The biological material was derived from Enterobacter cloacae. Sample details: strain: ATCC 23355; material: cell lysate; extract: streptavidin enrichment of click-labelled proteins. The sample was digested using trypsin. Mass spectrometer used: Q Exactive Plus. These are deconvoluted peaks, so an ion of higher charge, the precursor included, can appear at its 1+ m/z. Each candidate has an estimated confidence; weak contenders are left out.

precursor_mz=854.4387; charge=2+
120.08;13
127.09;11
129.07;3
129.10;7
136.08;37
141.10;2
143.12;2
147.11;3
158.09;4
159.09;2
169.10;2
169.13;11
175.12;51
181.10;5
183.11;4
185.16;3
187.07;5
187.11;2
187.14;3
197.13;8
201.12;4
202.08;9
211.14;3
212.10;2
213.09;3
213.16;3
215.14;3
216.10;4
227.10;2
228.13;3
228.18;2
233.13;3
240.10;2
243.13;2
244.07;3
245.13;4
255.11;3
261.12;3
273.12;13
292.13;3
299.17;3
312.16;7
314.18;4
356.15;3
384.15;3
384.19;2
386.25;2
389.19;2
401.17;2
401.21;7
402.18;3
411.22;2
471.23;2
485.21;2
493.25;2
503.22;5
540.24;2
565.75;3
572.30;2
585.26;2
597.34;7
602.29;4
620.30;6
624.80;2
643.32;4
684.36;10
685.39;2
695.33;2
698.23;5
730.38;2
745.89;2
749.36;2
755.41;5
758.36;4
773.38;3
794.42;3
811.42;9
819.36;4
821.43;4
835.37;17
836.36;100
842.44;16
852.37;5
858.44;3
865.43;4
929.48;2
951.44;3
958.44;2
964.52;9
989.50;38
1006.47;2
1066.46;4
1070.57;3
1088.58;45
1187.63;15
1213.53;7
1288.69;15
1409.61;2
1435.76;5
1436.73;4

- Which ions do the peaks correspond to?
  120.08: imm. F
158.09: y1-NH3
169.13: int(PV-CO)
175.12: y1
183.11: int(TV-H2O)
197.13: int(PV)
201.12: int(TV)
202.08: b2
227.10: int(PE)
245.13: a3
255.11: b3-H2O
273.12: b3
384.19: y3-NH3
401.21: y3
402.18: b4-H2O
503.22: b5-H2O
597.34: y5
602.29: b6-H2O
620.30: b6
684.36: y6
755.41: y7
842.44: y8
989.50: y9
1070.57: y10-H2O
1088.58: y10
1187.63: y11
1288.69: y12
1435.76: y13

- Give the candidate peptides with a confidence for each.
  NSAFTVVFSASPVPER (prob. 0.99)